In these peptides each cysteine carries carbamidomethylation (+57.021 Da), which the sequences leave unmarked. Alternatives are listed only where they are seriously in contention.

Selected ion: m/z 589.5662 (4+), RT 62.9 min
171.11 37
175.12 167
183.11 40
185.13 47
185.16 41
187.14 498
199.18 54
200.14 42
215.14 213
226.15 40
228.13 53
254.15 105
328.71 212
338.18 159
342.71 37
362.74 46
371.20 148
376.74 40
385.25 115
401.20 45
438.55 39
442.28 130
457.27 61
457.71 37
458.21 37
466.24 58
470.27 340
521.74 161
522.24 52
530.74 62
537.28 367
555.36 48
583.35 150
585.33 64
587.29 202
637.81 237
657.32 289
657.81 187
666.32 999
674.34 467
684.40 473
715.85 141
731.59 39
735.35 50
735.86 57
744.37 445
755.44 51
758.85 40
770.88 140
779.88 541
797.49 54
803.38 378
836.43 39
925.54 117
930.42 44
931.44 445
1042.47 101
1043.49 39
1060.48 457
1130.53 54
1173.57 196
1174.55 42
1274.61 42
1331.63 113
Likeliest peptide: TLK[+114.0429]QVIAGVGTLEQEHAQYR 0.99
Modified residues: a diglycine remnant of ubiquitin on K3
Error: +0.6 ppm
Explained intensity: 86%
Cleavages seen: 18 of 19
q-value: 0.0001
Ions assigned: y1 = 175.12; int(IA) = 185.13; a2 = 187.14; int(QV-CO) = 200.14; b2 = 215.14; int(QV) = 228.13; y2 = 338.18; b5^2 = 342.71; int(K[+114.0429]Q) = 371.20; int(GTLE) = 401.20; b3 = 457.27; y7-NH3^2 = 457.71; y3 = 466.24; int(K[+114.0429]QV) = 470.27; y8-H2O^2 = 521.74; y8-NH3^2 = 522.24; y8^2 = 530.74; y4 = 537.28; b4 = 585.33; y9^2 = 587.29; y10^2 = 637.81; y5-NH3 = 657.32; y11-NH3^2 = 657.81; y11^2 = 666.32; y5 = 674.34; b5 = 684.40; y12^2 = 715.85; y13-H2O^2 = 735.35; y13-NH3^2 = 735.86; y13^2 = 744.37; y14-H2O^2 = 770.88; y14^2 = 779.88; b6 = 797.49; y6 = 803.38; y15^2 = 836.43; b8 = 925.54; y7 = 931.44; y8-H2O = 1042.47; y8 = 1060.48; y9 = 1173.57; y10 = 1274.61; y11 = 1331.63

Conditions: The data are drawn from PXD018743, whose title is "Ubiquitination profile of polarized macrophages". Taxon: Mus musculus. Recorded for this sample: material: macrophages; treatment: interleukin-4; extract: K-ε-GG ubiquitin remnant peptide enrichment. The proteins underwent trypsin digestion. Run on Q Exactive, fragmented with HCD.